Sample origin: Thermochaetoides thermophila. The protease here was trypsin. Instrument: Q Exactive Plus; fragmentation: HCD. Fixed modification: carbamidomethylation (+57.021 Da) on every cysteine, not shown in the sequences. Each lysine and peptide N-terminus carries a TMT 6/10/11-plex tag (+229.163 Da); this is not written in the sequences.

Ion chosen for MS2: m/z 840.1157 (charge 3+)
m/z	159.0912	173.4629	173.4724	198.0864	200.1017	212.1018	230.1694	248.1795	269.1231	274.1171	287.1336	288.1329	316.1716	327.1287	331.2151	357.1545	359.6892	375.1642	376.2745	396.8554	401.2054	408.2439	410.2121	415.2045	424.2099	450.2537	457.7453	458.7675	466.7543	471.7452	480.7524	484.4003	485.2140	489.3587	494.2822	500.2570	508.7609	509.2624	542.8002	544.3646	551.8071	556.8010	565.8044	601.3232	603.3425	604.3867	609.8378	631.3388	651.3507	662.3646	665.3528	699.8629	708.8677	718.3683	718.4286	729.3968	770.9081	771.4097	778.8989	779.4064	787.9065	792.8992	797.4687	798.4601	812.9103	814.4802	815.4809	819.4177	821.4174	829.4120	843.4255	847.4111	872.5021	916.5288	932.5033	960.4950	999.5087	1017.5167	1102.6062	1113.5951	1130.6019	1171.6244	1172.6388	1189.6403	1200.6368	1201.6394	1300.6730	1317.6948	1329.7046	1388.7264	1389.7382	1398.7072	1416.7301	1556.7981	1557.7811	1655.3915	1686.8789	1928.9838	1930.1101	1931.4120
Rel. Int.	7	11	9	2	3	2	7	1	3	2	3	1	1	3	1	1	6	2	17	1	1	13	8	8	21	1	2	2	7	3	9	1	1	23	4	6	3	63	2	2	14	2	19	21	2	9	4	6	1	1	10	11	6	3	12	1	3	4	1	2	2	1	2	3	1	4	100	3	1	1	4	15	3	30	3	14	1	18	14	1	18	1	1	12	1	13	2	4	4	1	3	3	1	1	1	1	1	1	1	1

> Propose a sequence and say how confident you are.
* TYHSEIGIAQSWTPNDLK [very high]

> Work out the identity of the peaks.
y(5) at 815.4809; b(7)++ at 509.2624; y(6) at 916.5288; y(2) at 489.3587; b(5)++ at 424.2099; b(9)++ at 601.3232; b(8)++ at 565.8044; b(7) at 1017.5167; b(8) at 1130.6019; y(1) at 376.2745; b(5) at 847.4111; b(6) at 960.4950; y(7) at 1102.6062; y(7)++ at 551.8071; b(9) at 1201.6394; y(5)++ at 408.2439; y(8) at 1189.6403; y(4) at 718.4286; b(11)-H2O++ at 699.8629; b(10)++ at 665.3528; y(3) at 604.3867; b(6)++ at 480.7524; b(5)-H2O++ at 415.2045; Imm-W at 159.0912; tag ion at 230.1694; b(11)++ at 708.8677; b(3) at 631.3388; b(7)-H2O++ at 500.2570; b(4)++ at 359.6892; b(10) at 1329.7046; b(2) at 494.2822; y(9) at 1317.6948; y(12)-NH3++ at 771.4097; b(13)-H2O++ at 843.4255; AQ internal at 200.1017; b(4) at 718.3683; PND internal at 327.1287; a(5) at 819.4177; b(6)-H2O++ at 471.7452; AQS internal at 287.1336; AQS-H2O internal at 269.1231; a(6) at 932.5033; b(11)-H2O at 1398.7072; y(5)-NH3 at 798.4601; SW internal at 274.1171; PN internal at 212.1018; y(9)-NH3 at 1300.6730; b(8)-H2O++ at 556.8010; y(6)++ at 458.7675; y(7)-H2O++ at 542.8002; SWT internal at 375.1642; a(3) at 603.3425; y(5)-H2O at 797.4687; b(3)++ at 316.1716; y(10) at 1388.7264; WT internal at 288.1329; b(11) at 1416.7301; y(8)-H2O at 1171.6244; SWT-H2O internal at 357.1545; b(1) at 331.2151; y(6)-NH3++ at 450.2537; b(12)-H2O++ at 792.8992; b(7)-H2O at 999.5087